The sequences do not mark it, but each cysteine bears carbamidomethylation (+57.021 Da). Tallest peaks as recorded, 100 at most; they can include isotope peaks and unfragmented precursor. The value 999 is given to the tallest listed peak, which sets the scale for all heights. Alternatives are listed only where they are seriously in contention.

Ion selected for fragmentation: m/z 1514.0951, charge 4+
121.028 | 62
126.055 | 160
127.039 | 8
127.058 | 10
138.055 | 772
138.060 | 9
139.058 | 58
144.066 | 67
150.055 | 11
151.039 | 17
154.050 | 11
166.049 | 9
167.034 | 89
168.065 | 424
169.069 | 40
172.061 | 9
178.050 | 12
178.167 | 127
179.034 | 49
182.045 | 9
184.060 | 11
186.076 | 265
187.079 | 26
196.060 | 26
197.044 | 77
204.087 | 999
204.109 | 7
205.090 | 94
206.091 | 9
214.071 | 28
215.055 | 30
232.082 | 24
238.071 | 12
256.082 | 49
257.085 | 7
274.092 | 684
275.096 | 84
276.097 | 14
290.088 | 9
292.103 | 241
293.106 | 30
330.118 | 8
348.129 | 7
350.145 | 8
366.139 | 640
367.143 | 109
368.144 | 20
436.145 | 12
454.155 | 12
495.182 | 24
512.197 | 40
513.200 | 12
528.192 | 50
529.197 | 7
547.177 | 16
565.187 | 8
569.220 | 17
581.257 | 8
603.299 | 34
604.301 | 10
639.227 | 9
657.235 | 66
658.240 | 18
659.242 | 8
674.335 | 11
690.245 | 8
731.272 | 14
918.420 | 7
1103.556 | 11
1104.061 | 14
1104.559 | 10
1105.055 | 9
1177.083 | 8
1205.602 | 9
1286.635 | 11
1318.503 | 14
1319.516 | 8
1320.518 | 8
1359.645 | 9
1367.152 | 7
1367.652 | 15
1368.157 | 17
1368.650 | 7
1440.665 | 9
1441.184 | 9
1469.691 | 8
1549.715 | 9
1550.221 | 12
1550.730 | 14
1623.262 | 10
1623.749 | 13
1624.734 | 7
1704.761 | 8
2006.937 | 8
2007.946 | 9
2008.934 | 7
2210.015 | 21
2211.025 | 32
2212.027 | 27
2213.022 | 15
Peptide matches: not identified

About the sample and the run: Sample conditions: organism: Mus musculus; material: brain; treatment: untreated; extract: C18 desalting, MAX then HILIC glycopeptide enrichment. Protease: trypsin. Mass spectrometer: Orbitrap Fusion Lumos. Fragmentation method: HCD.